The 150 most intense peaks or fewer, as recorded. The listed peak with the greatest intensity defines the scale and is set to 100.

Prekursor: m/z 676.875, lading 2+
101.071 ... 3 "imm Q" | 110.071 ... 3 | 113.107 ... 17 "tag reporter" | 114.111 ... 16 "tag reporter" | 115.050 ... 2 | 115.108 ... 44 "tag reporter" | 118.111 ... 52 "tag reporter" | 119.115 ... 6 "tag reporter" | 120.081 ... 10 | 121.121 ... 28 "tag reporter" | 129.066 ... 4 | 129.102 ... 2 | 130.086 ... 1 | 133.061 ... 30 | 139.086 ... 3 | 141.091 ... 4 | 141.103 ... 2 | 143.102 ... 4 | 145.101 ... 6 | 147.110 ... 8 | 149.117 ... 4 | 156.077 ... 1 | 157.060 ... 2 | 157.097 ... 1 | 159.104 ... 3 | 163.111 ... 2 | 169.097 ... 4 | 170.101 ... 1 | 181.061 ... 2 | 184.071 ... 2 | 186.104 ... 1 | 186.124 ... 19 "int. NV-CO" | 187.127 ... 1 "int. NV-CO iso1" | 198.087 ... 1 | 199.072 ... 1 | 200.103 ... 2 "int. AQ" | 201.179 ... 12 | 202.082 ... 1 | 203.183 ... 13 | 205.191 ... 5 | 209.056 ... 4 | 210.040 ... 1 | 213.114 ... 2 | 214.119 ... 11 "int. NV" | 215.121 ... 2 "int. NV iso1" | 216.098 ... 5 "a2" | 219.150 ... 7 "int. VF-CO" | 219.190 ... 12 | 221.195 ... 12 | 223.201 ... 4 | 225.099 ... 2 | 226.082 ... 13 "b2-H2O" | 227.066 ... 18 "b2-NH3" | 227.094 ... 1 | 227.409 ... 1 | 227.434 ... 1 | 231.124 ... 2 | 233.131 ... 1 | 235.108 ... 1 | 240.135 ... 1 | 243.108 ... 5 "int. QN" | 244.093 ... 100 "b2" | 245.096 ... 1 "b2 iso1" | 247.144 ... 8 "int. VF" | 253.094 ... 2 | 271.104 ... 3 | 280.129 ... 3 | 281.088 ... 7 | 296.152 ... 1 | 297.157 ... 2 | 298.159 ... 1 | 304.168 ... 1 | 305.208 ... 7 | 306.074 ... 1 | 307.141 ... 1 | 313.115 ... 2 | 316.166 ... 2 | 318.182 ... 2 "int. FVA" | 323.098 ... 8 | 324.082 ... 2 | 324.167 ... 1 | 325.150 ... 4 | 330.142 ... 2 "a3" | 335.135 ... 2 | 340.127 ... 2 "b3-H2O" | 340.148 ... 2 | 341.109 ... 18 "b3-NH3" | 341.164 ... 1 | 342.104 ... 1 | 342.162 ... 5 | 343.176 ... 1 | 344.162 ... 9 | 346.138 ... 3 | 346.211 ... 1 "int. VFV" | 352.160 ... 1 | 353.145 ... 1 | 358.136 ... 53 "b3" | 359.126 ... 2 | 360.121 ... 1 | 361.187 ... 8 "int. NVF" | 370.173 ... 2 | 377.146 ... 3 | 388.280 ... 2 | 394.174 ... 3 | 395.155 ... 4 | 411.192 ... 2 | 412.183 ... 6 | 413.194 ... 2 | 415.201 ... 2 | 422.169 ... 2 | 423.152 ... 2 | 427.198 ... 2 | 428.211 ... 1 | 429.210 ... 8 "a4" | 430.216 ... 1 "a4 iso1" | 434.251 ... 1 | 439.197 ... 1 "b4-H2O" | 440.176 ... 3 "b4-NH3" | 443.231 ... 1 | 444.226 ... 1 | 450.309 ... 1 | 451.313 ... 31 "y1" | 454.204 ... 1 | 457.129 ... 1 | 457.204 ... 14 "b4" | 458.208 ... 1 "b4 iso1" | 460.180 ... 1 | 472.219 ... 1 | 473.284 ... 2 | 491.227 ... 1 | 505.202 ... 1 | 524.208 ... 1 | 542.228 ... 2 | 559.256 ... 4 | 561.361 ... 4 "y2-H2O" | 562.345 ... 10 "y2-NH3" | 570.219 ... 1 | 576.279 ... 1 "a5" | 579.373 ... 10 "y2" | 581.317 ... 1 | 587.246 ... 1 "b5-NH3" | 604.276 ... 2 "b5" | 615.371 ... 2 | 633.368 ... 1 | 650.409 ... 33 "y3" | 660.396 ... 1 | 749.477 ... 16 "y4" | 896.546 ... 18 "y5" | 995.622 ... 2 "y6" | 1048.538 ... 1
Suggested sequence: DQNVFVAQK[iTRAQ8plex]
Chance of being right: 99%
Modifications: an iTRAQ 8-plex tag on K9 | Theoretical neutral mass: 1351.7403 Da | Matched intensity: 65% | Cleavages seen: 7 of 8 | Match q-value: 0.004 | Order not fixed by the main ion series: D1-Q2

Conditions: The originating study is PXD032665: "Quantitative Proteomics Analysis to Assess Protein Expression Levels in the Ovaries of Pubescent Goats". The sample originates from Capra hircus. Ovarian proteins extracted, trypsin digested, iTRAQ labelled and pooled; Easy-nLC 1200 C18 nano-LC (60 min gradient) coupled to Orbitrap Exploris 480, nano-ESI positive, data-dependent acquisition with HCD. The sample: strain: Anhui white goat; material: ovary; itraq mix: prepubertal and pubertal ovaries. The protein sample was treated with trypsin for digestion.